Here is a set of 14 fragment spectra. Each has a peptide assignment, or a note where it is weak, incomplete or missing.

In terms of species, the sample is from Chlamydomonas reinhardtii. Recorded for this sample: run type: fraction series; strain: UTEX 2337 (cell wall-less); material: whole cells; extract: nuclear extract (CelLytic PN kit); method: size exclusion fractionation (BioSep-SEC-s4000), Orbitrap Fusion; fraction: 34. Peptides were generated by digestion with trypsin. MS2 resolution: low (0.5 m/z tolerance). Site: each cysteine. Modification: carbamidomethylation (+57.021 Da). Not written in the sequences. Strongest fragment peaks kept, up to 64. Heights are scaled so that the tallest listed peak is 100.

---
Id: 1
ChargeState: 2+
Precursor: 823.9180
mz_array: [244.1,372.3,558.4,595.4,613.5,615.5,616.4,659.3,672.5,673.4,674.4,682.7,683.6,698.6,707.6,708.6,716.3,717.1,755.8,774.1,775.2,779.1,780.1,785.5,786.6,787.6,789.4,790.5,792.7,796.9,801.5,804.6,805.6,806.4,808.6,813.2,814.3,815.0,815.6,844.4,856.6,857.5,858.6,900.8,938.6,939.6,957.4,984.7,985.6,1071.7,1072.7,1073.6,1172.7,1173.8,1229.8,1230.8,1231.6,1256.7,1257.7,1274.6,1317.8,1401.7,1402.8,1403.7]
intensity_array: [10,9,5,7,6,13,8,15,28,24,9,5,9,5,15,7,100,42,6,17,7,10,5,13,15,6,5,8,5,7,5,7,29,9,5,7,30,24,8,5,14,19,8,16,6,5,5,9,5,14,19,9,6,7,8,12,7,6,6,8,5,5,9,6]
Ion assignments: {"244.1": "y(2)", "372.3": "y(3)", "558.4": "y(4)", "615.5": "y(5)", "672.5": "y(6)", "785.5": "y(7)", "856.6": "y(8)", "1072.7": "y(10)", "1173.8": "y(11)", "1230.8": "y(12)", "1317.8": "y(13)", "659.3": "y(13)(2+)", "716.3": "y(14)(2+)", "774.1": "y(15)(2+)", "790.5": "b(8)", "1274.6": "b(13)", "1402.8": "b(14)", "707.6": "y(14)-H2O(2+)", "844.4": "b(9)-NH3", "957.4": "b(10)-NH3", "1256.7": "b(13)-H2O", "1257.7": "b(13)-NH3", "814.3": "precursor-H2O(2+)", "1073.6": "y(10) M+1", "1231.6": "y(12) M+1", "1403.7": "b(14) M+1"}
Best hit: VDNSGTSQ[Deamidated]ALGGWKPK with an M+1 precursor
Match probability: 45%
Also possible: VDN[Deamidated]SGTSQALGGWKPK with an M+1 precursor, probability 30%; VDNSGTSQALGGWKPK with an M+2 precursor, probability 15%

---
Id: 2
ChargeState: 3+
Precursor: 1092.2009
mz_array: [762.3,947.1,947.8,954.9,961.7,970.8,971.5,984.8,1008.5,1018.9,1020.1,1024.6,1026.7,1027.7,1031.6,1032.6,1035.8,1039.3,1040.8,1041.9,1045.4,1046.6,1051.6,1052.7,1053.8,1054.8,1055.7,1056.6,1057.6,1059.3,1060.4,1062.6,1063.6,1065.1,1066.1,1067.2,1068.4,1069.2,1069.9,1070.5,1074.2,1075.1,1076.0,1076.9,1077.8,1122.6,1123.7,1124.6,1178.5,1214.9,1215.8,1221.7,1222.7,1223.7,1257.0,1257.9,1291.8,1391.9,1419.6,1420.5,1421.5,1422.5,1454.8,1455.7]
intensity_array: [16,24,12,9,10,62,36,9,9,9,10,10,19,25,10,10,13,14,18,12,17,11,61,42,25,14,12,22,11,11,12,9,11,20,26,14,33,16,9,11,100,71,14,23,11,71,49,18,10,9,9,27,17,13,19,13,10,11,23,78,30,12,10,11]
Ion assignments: {"1051.6": "y(9)", "1122.6": "y(10)", "1221.7": "y(11)", "1257.0": "y(23)(2+)", "762.3": "b(6)", "1454.8": "b(13)", "970.8": "b(17)(2+)", "1076.9": "b(19)(2+)", "1052.7": "y(9) M+1", "1123.7": "y(10) M+1", "1222.7": "y(11) M+1", "1455.7": "b(13) M+1"}
Best hit: EPEEYNPGPVDLNPLQFLVAPTDLAEFMK with an M+1 precursor
Match probability: 50%
Also possible: EPEEYNPGPVDLN[Deamidated]PLQFLVAPTDLAEFMK, probability 10%

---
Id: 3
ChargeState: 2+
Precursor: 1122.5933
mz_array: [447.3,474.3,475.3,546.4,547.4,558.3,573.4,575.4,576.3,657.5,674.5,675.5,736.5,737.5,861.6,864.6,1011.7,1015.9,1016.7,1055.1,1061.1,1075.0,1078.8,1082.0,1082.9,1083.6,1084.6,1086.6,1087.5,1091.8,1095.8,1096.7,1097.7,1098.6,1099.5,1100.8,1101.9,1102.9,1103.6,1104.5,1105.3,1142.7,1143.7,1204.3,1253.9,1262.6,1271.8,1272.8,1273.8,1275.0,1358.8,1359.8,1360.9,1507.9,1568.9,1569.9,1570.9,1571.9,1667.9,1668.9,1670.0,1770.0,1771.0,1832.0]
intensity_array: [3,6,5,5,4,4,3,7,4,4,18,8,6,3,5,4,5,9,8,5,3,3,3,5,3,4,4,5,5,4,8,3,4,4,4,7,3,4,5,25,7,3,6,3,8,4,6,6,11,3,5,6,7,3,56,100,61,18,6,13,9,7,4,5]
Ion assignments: {"474.3": "y(4)", "573.4": "y(5)", "736.5": "y(6)", "864.6": "y(7)", "1011.7": "y(8)", "1142.7": "y(9)", "1271.8": "y(10)", "1358.8": "y(11)", "1568.9": "y(13)", "1667.9": "y(14)", "1015.9": "y(17)(2+)", "575.4": "b(5)", "674.5": "b(6)", "1100.8": "b(10)", "558.3": "b(5)-NH3", "657.5": "b(6)-NH3", "1083.6": "b(10)-NH3", "1360.9": "b(12)-H2O", "675.5": "b(6) M+1", "737.5": "y(6) M+1", "1101.9": "b(10) M+1"}
Best hit: LVQAYVPLSEMFQYVSVLR with an M+2 precursor
Match probability: 90%
PTMs: none; Monoisotopic mass: 2241.1868 Da

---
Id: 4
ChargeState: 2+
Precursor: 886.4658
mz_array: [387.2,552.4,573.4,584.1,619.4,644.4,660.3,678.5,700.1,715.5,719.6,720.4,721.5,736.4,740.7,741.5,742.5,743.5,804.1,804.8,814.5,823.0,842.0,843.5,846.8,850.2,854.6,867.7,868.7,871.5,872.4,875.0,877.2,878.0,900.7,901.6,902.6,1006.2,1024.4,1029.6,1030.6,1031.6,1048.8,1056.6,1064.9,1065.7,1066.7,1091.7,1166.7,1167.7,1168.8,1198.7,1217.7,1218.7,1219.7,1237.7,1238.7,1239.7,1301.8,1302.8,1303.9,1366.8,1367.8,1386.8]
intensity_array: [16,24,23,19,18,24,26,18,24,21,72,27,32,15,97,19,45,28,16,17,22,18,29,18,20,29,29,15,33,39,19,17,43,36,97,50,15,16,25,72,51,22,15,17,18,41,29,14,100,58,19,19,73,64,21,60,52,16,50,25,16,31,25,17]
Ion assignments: {"573.4": "y(4)", "644.4": "y(5)", "715.5": "y(6)", "843.5": "y(7)", "900.7": "y(8)", "1029.6": "y(9)", "1166.7": "y(10)", "584.1": "y(10)(2+)", "1237.7": "y(11)", "619.4": "y(11)(2+)", "1366.8": "y(12)", "740.7": "y(13)(2+)", "742.5": "b(6)", "871.5": "b(7)", "1056.6": "b(9)", "1198.7": "b(11)", "877.2": "precursor-H2O(2+)", "743.5": "b(6) M+1", "872.4": "b(7) M+1", "901.6": "y(8) M+1", "1030.6": "y(9) M+1", "1167.7": "y(10) M+1", "1238.7": "y(11) M+1", "1367.8": "y(12) M+1"}
Best hit: YKLEAHEGQAAWVLR with an M+1 precursor
Match probability: 99%
PTMs: none; Monoisotopic mass: 1769.9213 Da

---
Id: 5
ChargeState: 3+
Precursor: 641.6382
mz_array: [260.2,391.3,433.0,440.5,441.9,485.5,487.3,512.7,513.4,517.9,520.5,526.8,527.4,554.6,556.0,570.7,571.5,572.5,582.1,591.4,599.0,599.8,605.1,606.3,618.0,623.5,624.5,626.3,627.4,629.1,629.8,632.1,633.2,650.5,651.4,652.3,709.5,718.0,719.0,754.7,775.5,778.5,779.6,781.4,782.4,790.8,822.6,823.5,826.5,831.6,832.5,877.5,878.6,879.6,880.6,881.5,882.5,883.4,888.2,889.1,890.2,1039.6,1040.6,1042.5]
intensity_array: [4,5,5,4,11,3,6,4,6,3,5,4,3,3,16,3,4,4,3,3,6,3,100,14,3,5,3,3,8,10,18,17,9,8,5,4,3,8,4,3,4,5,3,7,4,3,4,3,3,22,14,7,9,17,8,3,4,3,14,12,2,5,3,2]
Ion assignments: {"260.2": "y(2)", "487.3": "y(4)", "650.5": "y(5)", "778.5": "y(6)", "879.6": "y(7)", "1039.6": "y(8)", "520.5": "y(8)(2+)", "781.4": "b(7)", "882.5": "b(8)", "441.9": "b(8)(2+)", "1042.5": "b(9)", "718.0": "b(12)(2+)", "831.6": "b(14)(2+)", "888.2": "b(15)(2+)", "779.6": "y(6) M+1", "782.4": "b(7) M+1", "880.6": "y(7) M+1", "1040.6": "y(8) M+1"}
Best hit: HGVETQETCTQYNILK with an M+2 precursor
Match probability: 98%
PTMs: only the fixed ones; Monoisotopic mass: 1919.9047 Da

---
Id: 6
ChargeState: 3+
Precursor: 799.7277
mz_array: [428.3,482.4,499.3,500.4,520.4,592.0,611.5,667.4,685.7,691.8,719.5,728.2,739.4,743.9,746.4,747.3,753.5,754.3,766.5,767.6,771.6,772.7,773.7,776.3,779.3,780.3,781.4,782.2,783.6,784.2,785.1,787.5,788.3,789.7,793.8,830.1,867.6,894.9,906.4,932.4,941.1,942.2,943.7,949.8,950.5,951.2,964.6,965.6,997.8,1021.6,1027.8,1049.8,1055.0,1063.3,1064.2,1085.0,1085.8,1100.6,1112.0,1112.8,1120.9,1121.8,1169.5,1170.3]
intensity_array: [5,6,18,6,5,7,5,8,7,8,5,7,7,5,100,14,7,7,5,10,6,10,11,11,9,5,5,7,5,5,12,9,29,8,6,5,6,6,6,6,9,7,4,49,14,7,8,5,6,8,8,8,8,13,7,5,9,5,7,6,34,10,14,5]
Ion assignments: {"592.0": "y(13)(2+)", "771.6": "y(17)(2+)", "949.8": "y(21)(2+)", "1049.8": "y(23)(2+)", "1085.0": "y(24)(2+)", "1120.9": "y(25)(2+)", "499.3": "b(5)", "667.4": "b(7)", "1100.6": "b(12)", "1063.3": "b(24)(2+)", "776.3": "b(18)-H2O(2+)", "500.4": "b(5) M+1"}
Best hit: RAAAEPASTSSANGSGPGGAAAERPR with an M+1 precursor
Match probability: 65%
Also possible: RAAAEPASTSSAN[Deamidated]GSGPGGAAAERPR, probability 25%

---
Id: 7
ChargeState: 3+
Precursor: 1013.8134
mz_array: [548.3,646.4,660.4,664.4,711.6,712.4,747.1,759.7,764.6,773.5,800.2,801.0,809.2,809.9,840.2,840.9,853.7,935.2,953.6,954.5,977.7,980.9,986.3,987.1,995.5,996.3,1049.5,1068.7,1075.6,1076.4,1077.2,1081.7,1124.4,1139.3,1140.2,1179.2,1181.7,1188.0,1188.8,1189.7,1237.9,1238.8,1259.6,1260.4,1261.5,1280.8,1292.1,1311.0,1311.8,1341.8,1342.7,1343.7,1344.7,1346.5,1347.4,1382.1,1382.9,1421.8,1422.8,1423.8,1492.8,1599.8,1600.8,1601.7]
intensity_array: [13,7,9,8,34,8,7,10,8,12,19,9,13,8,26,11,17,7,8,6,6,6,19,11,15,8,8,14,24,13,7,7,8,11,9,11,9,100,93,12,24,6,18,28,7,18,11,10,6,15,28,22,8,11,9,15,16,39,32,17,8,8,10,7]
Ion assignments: {"660.4": "y(7)", "773.5": "y(8)", "1049.5": "y(10)", "1421.8": "y(13)", "711.6": "y(13)(2+)", "1492.8": "y(14)", "747.1": "y(14)(2+)", "1188.0": "y(22)(2+)", "1237.9": "y(23)(2+)", "1311.0": "y(24)(2+)", "1346.5": "y(25)(2+)", "1382.1": "y(26)(2+)", "664.4": "b(6)", "1124.4": "b(10)", "809.2": "b(15)(2+)", "995.5": "b(18)(2+)", "1077.2": "b(19)(2+)", "1179.2": "y(22)-H2O(2+)", "548.3": "b(5)-NH3", "646.4": "b(6)-H2O", "1599.8": "b(15)-H2O", "1280.8": "b(23)-H2O(2+)", "1422.8": "y(13) M+1"}
Best hit: QFAAM[Oxidation]VPPQ[Deamidated]HAGFFAPCDYLLQAAASGR with an M+1 precursor
Match probability: 80%
Also possible: QFAAM[Oxidation]VPPQHAGFFAPCDYLLQAAASGR with an M+2 precursor, probability 10%

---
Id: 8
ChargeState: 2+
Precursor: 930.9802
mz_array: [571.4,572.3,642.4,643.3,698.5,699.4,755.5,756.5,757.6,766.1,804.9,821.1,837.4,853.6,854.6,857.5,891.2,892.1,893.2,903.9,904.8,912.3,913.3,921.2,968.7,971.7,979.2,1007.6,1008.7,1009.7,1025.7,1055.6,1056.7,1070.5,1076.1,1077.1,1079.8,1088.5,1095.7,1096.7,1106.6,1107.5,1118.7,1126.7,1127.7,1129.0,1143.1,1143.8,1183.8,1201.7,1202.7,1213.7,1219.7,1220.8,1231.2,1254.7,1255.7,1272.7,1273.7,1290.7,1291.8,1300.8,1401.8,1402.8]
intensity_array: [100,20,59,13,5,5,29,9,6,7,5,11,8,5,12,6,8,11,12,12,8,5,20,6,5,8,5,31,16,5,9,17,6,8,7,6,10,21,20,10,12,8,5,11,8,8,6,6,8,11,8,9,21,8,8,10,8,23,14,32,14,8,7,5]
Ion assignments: {"571.4": "y(5)", "642.4": "y(6)", "755.5": "y(7)", "854.6": "y(8)", "968.7": "y(9)", "1055.6": "y(10)", "1126.7": "y(11)", "1213.7": "y(12)", "1300.8": "y(13)", "1401.8": "y(14)", "1007.6": "b(11)", "1106.6": "b(12)", "1219.7": "b(13)", "1290.7": "b(14)", "1201.7": "b(13)-H2O", "1272.7": "b(14)-H2O", "572.3": "y(5) M+1", "643.3": "y(6) M+1", "756.5": "y(7) M+1", "1008.7": "b(11) M+1", "1056.7": "y(10) M+1", "1107.5": "b(12) M+1", "1127.7": "y(11) M+1", "1220.8": "b(13) M+1", "1291.8": "b(14) M+1", "1402.8": "y(14) M+1"}
Best hit: VSTATTSSASNVLAPALDR
Match probability: 99%
PTMs: none; Monoisotopic mass: 1859.9589 Da; Termini: one end was not made by the enzyme

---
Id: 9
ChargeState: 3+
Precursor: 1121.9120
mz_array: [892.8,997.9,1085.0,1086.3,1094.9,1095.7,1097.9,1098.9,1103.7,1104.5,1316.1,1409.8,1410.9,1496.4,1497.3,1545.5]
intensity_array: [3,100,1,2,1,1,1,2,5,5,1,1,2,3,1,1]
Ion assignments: no ion series assigned
Best hit: KIENLDAVADTLEELWISYNQIASLSGIEK with an M+1 precursor
Match probability: 55%

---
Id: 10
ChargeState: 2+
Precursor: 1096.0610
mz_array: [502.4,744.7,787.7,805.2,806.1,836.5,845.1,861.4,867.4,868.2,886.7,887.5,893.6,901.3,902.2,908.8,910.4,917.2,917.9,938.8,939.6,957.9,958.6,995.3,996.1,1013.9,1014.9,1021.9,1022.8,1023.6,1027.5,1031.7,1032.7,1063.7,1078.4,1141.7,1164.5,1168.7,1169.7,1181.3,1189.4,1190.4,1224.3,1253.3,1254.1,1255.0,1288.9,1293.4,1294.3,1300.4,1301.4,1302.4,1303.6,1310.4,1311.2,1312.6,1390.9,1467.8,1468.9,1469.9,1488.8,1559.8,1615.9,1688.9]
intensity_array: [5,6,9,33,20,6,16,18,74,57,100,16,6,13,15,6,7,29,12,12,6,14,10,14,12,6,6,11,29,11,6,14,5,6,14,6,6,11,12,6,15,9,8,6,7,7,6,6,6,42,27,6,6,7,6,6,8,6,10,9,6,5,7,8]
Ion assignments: {"502.4": "y(4)", "1031.7": "y(9)", "1168.7": "y(10)", "1468.9": "y(13)", "1615.9": "y(14)", "1288.9": "b(12)", "1488.8": "b(14)", "1559.8": "b(15)", "1688.9": "b(16)", "845.1": "b(16)(2+)", "1141.7": "b(11)-H2O", "1022.8": "b(10) or b(19)(2+)", "1032.7": "y(9) M+1", "1469.9": "y(13) M+1"}
Best hit: SLLGGFFGN[Deamidated]KHEEAAELLEK with an M+1 precursor
Match probability: 90%
PTMs: deamidation on N9; Monoisotopic mass: 2189.1004 Da

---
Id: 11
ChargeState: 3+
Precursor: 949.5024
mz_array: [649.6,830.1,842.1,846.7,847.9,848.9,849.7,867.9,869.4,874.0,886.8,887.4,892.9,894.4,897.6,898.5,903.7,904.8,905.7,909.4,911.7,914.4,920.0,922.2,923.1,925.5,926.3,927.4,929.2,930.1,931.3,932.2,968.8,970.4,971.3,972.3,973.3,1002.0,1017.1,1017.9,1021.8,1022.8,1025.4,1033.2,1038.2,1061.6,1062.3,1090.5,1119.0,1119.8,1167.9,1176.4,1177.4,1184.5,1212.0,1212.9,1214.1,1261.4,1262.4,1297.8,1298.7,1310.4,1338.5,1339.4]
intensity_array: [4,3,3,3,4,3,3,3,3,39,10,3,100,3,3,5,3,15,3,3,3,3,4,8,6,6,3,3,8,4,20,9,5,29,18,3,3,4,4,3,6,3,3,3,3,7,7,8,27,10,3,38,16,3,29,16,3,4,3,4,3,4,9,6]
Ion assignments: {"909.4": "y(9)", "1184.5": "y(11)", "1090.5": "y(21)(2+)", "1119.0": "y(22)(2+)", "1176.4": "y(23)(2+)", "1212.0": "y(24)(2+)", "1310.4": "y(26)(2+)", "874.0": "y(26)(3+)", "1338.5": "y(27)(2+)", "892.9": "y(27)(3+)"}
Best hit: AVGPVADGGWQVQALVGGFQHALAIAAN[Deamidated]K
Match probability: 55%
Also possible: AVGPVADGGWQVQALVGGFQHALAIAANK with an M+1 precursor, probability 15%

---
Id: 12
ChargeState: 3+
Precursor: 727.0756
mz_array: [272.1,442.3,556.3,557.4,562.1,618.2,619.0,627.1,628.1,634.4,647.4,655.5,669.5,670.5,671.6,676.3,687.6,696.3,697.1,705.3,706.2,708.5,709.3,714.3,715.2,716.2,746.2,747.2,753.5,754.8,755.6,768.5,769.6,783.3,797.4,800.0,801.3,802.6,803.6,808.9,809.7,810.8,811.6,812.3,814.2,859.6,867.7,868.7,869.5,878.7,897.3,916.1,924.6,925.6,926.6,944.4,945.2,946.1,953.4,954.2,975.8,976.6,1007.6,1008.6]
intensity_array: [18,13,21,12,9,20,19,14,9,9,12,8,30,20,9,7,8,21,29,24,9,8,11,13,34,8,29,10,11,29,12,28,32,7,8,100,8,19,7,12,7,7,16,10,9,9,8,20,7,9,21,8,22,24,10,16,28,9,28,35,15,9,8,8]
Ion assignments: {"442.3": "y(4)", "557.4": "y(5)", "670.5": "y(6)", "769.6": "y(7)", "975.8": "y(18)(2+)", "655.5": "b(12)(2+)", "897.3": "b(17)(2+)", "800.0": "y(15)-H2O(2+)", "627.1": "y(12)(2+) or b(11)(2+)", "868.7": "b(16)(2+) or y(8)", "925.6": "y(9) or b(8)", "671.6": "y(6) M+1"}
Best hit: QVFADHKVDVLGVVIN[Deamidated]GLPR with an M+2 precursor
Match probability: 50%
Also possible: Q[Deamidated]VFADHKVDVLGVVINGLPR with an M+2 precursor, probability 20%; QVFADHKVDVLGVVINGLPR with an M+3 precursor, probability 20%

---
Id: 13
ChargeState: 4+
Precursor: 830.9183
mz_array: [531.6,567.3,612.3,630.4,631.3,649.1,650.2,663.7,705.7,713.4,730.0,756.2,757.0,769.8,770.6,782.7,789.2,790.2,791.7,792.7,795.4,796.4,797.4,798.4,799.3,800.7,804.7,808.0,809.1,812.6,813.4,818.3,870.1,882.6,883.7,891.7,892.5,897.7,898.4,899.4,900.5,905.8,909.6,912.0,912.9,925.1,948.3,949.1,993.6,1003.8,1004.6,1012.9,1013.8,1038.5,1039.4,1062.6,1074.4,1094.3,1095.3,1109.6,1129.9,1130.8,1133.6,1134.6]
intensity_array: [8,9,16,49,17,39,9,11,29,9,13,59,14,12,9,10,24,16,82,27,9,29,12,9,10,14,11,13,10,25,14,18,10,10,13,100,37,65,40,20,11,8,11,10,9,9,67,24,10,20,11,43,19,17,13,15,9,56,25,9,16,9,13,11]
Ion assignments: {"756.2": "y(14)(2+)", "791.7": "y(15)(2+)", "891.7": "y(17)(2+)", "948.3": "y(18)(2+)", "1094.3": "y(20)(2+)", "897.7": "y(25)(3+)", "630.4": "b(6)", "1062.6": "b(10)", "1133.6": "b(11)", "870.1": "b(16)(2+)", "612.3": "b(6)-H2O", "649.1": "y(12)(2+) or b(12)(2+)", "1012.9": "y(19)(2+) or b(19)(2+)", "631.3": "b(6) M+1", "1134.6": "b(11) M+1"}
Best hit: LSSQDVPTAYAYELEAATIVQSSQVVDAVHK with an M+1 precursor
Match probability: 85%
PTMs: none; Monoisotopic mass: 3318.6620 Da

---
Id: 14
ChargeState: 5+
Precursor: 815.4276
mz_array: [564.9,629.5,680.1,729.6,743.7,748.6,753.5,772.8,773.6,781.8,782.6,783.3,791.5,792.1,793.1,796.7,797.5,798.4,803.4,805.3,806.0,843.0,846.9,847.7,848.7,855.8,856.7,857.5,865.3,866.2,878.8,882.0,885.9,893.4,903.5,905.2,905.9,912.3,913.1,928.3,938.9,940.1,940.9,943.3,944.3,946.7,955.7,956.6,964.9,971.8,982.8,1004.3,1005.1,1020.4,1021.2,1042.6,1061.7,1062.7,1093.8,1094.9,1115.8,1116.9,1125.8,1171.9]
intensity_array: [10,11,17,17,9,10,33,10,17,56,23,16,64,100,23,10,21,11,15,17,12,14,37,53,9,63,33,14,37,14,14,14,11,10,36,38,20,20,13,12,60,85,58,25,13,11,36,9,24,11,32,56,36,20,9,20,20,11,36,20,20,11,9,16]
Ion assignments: {"791.5": "y(15)(2+)", "955.7": "y(18)(2+)", "1093.8": "y(20)(2+)", "905.2": "y(26)(3+)", "1061.7": "b(11)", "629.5": "b(13)(2+)", "680.1": "b(14)(2+)", "865.3": "b(18)(2+)", "943.3": "b(20)(2+)", "1062.7": "b(11) M+1"}
Best hit: GSAVFSVAKVDPVTGEIAGVFESIQPSDTDLGAKPPKDIK with an M+3 precursor
Match probability: 80%
Also possible: GSAVFSVAKVDPVTGEIAGVFESIQ[Deamidated]PSDTDLGAKPPKDIK with an M+2 precursor, probability 10%